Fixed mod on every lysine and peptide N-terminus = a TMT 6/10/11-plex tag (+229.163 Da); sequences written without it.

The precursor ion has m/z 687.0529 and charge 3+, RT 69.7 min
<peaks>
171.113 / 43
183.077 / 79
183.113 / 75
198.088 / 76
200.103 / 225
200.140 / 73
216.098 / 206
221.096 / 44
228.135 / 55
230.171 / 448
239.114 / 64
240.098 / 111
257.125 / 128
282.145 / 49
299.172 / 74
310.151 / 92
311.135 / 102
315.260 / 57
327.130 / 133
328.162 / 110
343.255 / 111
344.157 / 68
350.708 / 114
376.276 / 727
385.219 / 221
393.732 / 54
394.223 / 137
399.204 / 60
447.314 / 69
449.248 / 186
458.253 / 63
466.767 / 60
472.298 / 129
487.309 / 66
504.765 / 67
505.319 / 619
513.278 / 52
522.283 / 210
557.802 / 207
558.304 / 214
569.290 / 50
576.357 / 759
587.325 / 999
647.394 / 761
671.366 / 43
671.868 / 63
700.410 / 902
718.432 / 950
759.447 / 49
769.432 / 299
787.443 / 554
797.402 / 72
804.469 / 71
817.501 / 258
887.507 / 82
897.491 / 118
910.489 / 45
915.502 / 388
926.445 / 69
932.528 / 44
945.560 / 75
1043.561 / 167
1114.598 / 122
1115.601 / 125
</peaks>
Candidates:
  IEDLSQQAQVAAAEK (prob. 0.99)
Formula: C83[13C]8H153N21[15N]2O30
Precursor error: +0.3 ppm
Intensity explained: 78%
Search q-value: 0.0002
Species: Drosophila melanogaster
Stretches of unproven order: none
What each peak is:
171.11 VA internal
198.09 SQ-H2O internal
200.10 QA internal
200.14 QV-CO internal
216.10 SQ internal
228.14 QV internal
230.17 cleaved tag
257.13 QQ internal
299.17 AQV internal
315.26 a1+
328.16 QQA internal
343.26 b1+
344.16 SQQ internal
376.28 y1+
472.30 b2+
487.31 y2-H2O+
505.32 y2+
576.36 y3+
587.33 b3+
647.39 y4+
671.37 y11-H2O++
671.87 y11-NH3++
700.41 b4+
718.43 y5+
759.45 a5+
769.43 b5-H2O+
787.44 b5+
817.50 y6+
887.51 a6+
897.49 b6-H2O+
915.50 b6+
945.56 y7+
1043.56 b7+
1114.60 b8+
1115.60 b8+ isotope

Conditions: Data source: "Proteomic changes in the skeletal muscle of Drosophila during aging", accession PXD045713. Species of origin: Drosophila melanogaster. Enzyme used for proteolysis: trypsin. The instrument was Orbitrap Fusion, and the fragmentation method was HCD.